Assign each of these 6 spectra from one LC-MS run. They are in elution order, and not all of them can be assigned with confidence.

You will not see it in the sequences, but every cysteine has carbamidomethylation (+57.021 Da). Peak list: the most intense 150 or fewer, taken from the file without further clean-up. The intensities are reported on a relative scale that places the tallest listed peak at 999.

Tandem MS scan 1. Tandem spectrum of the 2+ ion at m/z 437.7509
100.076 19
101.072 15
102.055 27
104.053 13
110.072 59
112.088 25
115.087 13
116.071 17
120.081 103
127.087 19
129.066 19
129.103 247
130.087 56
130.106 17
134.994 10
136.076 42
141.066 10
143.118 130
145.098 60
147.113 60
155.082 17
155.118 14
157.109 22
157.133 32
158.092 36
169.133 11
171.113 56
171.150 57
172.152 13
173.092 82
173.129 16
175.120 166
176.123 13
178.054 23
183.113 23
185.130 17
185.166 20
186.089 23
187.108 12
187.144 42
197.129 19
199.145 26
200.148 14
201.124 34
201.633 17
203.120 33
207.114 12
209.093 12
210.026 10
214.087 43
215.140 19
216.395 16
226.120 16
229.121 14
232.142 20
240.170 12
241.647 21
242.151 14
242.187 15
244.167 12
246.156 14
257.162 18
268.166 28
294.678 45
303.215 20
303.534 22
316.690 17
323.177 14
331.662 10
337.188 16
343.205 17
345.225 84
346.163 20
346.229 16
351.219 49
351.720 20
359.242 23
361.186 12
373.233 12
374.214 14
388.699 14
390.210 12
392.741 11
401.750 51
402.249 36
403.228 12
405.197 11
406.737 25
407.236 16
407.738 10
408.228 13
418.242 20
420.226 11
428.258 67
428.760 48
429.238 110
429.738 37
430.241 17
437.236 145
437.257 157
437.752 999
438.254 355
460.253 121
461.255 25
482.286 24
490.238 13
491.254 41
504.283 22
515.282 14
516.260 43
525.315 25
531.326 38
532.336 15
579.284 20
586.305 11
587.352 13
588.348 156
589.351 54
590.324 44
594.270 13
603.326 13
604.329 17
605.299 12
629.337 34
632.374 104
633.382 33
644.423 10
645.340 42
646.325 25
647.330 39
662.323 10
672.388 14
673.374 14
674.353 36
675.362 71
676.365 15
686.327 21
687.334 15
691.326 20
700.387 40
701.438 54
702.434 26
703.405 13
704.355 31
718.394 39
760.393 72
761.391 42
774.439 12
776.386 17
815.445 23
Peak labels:
437.752,precursor++
438.254,precursor++ isotope
175.120,y1+
429.238,precursor-NH3++
516.260,b4+
700.387,b6+
718.394,y6+
429.738,precursor-NH3++ isotope
158.092,y1-NH3+
102.055,immonium E
112.088,immonium R-NH3
359.242,y3+
157.109,y1-H2O+
430.241,precursor-NH3++ 2nd isotope
672.388,a6+
246.156,y2+
176.123,y1+ isotope
104.053,immonium M
587.352,y5+
Ranking:
- RMVEIAR - about even

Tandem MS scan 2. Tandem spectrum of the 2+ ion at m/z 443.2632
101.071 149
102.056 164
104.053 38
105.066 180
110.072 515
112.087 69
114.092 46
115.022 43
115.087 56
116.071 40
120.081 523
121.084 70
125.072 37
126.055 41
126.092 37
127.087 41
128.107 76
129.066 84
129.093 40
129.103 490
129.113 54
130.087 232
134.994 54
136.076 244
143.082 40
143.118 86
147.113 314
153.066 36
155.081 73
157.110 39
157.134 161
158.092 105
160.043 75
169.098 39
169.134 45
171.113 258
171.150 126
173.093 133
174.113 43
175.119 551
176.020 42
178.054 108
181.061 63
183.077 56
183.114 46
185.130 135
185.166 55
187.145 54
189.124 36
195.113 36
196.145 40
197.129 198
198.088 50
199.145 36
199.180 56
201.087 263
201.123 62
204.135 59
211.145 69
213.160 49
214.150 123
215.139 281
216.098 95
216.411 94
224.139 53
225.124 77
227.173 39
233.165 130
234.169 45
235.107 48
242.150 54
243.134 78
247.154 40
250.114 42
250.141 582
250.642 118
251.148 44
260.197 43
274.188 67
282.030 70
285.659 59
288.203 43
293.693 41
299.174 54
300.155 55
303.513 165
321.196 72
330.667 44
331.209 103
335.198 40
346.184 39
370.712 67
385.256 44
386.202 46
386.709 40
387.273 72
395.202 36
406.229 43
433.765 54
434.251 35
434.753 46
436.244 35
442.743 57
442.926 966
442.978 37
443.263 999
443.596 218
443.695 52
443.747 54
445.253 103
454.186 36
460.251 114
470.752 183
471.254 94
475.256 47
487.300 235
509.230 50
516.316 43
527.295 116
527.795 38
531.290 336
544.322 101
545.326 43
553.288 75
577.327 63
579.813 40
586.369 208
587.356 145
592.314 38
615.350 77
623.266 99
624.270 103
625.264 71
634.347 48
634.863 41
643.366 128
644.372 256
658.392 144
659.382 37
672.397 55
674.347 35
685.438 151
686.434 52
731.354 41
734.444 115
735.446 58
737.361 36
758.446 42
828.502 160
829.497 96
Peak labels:
443.263,precursor++
175.119,y1+
644.372,y6+
102.056,immonium E
101.071,a1+
587.356,y5+
158.092,y1-NH3+
225.124,b2-NH3+
387.273,y3+
112.087,immonium R-NH3
370.712,y7-NH3++
129.113,immonium R
242.150,b2+
299.174,b3+
224.139,b2-H2O+
434.753,precursor-NH3++
516.316,y4+
288.203,y2+
157.110,y1-H2O+
434.251,precursor-H2O++
Ranking:
- QLGAEVLR - highly likely
Monoisotopic mass: 884.5080 Da
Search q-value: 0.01

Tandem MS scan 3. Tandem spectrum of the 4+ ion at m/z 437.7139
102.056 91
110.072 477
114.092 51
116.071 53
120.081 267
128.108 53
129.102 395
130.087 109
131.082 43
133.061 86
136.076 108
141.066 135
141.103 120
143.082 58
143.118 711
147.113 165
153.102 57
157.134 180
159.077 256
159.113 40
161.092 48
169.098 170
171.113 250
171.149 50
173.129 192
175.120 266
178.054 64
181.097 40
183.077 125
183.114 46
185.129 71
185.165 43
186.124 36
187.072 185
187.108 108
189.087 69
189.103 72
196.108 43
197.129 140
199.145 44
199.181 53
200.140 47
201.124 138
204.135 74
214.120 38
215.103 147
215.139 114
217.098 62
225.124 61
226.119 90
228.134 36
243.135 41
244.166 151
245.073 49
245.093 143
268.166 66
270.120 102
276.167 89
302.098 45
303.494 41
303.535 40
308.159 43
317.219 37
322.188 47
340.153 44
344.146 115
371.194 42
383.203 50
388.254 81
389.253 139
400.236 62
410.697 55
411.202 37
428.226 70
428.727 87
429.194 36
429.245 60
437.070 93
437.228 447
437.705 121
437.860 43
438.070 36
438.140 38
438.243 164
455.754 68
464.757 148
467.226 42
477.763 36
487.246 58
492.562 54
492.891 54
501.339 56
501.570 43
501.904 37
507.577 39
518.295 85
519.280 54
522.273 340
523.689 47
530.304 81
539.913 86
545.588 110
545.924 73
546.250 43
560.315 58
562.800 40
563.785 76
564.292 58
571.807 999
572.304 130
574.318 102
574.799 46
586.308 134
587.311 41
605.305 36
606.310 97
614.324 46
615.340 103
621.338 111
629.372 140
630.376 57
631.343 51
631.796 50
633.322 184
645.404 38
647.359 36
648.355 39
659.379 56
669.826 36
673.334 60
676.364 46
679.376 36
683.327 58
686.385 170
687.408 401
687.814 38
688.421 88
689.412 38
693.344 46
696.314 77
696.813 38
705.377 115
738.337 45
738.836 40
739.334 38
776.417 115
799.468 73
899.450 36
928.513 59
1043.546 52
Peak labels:
110.072,immonium H
120.081,immonium F
201.124,a2+
545.588,y13+++
270.120,y2+
102.056,immonium E
133.061,y1+
696.314,y11++
545.924,y13+++ isotope
683.327,y5+
410.697,y6++
631.796,y10++
383.203,y3+
696.813,y11++ isotope
411.202,y6++ isotope
Ranking:
- LDKEGTFHHNWLHN - more likely than not

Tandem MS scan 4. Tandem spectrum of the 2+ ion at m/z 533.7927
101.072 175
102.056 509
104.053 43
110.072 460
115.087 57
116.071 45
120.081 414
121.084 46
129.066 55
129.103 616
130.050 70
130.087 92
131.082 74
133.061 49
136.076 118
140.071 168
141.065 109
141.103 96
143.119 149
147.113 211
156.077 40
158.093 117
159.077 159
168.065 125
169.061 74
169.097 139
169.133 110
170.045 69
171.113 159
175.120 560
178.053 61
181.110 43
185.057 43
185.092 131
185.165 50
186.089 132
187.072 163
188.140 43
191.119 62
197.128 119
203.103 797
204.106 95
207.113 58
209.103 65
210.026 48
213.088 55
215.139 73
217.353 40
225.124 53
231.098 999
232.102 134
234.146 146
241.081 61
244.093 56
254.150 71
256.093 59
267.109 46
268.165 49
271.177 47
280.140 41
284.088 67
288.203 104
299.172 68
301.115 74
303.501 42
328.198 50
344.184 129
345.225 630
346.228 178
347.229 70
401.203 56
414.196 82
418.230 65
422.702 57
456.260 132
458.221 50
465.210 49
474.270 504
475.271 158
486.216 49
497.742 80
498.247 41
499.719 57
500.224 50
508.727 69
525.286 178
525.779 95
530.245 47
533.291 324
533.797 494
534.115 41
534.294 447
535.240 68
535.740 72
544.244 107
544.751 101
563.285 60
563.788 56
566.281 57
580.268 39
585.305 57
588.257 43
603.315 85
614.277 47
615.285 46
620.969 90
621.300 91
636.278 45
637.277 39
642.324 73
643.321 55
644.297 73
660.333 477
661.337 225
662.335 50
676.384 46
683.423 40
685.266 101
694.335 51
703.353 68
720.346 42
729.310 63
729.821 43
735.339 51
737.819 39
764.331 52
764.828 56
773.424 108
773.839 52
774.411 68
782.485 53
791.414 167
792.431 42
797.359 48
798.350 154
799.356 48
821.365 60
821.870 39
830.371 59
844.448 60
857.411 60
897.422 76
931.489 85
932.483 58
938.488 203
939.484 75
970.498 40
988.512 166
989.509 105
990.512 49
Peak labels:
129.103,y1-H2O+
102.056,immonium E
533.797,precursor++
534.294,precursor++ isotope
120.081,immonium F
147.113,y1+
938.488,y8+
525.286,precursor-NH3++
791.414,y7+
234.146,y2+
130.087,y1-NH3+
621.300,b5+
939.484,y8+ isotope
215.139,y4-NH3++
676.384,y6+
121.084,immonium F isotope
720.346,b6+
Ranking:
- KFDTEVLSK - more likely than not

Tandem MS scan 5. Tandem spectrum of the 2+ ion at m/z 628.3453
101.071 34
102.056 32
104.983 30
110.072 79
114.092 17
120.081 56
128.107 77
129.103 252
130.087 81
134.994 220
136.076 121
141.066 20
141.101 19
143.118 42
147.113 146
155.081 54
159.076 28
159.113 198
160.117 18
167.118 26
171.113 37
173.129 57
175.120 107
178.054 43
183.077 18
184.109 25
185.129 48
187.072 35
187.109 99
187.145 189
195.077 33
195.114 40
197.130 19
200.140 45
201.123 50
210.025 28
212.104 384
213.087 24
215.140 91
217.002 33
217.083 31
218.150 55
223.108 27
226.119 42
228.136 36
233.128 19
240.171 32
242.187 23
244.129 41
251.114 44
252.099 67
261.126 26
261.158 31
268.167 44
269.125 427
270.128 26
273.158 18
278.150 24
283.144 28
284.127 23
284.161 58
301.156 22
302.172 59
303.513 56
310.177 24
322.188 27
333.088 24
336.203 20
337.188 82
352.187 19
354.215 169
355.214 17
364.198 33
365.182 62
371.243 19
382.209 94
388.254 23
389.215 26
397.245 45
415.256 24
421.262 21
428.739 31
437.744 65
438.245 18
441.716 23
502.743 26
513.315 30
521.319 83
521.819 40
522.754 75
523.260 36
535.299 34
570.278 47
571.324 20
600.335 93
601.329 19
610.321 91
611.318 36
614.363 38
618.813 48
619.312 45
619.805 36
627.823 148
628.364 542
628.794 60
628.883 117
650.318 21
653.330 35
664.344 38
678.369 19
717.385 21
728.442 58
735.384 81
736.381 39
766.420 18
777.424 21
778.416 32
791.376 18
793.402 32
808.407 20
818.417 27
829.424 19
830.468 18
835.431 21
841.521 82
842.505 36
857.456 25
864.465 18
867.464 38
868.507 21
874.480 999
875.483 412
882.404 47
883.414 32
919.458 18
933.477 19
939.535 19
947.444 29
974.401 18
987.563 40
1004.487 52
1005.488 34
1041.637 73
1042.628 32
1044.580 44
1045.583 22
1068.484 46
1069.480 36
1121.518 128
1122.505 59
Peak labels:
874.480,y8+
269.125,b3+
875.483,y8+ isotope
212.104,b2+
354.215,a4+
136.076,immonium Y
175.120,y1+
382.209,b4+
252.099,b3-NH3+
437.744,y8++
365.182,b4-NH3+
268.167,int PGI
1044.580,y10+
251.114,b3-H2O+
987.563,y9+
614.363,y6+
364.198,b4-H2O+
195.077,b2-NH3+
428.739,y8-H2O++
389.215,y7++
270.128,b3+ isotope
184.109,a2+
857.456,y8-NH3+
1045.583,y10+ isotope
777.424,y7+
571.324,y11++
438.245,y8++ isotope
Ranking:
- NPGIPYSAAPIR - highly likely
Monoisotopic mass: 1254.6721 Da
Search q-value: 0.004

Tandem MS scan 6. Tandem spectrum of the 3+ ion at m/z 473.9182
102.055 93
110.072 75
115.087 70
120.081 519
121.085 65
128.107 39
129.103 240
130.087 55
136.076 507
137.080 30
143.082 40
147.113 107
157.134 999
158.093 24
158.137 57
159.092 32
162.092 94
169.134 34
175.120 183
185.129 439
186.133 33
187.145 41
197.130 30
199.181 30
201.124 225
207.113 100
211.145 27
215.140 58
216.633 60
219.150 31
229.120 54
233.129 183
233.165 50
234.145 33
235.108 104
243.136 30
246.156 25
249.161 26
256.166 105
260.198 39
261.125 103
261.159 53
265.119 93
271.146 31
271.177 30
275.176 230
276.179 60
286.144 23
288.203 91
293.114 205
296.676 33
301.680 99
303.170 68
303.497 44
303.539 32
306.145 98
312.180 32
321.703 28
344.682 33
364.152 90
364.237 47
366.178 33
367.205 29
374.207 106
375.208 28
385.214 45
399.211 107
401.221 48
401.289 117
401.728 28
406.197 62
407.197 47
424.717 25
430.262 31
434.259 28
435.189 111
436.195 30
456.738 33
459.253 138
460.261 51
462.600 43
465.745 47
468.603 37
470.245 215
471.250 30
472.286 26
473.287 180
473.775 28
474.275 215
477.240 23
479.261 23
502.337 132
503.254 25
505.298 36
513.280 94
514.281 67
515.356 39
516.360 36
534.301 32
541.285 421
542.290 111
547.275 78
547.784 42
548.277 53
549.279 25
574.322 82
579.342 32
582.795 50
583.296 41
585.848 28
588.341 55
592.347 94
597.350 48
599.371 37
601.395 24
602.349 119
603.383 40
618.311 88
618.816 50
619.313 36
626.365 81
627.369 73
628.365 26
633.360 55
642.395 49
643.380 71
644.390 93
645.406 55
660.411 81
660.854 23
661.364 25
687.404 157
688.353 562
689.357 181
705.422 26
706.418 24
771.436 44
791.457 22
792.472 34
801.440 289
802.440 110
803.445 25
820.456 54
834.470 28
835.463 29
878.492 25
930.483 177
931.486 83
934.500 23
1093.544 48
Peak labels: -
Ranking: no peptide assigned

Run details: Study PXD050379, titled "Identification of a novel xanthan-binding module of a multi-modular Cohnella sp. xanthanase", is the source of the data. organism=Cohnella sp. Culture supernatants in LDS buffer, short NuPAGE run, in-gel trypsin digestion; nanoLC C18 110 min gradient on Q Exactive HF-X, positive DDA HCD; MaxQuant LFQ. Sample conditions: strain: 56 VKM B-36720; genome: JAZDQE000000000; material: culture supernatant (secretome); extract: in-gel tryptic digest. The sample was digested using trypsin. Peptides were fragmented with HCD.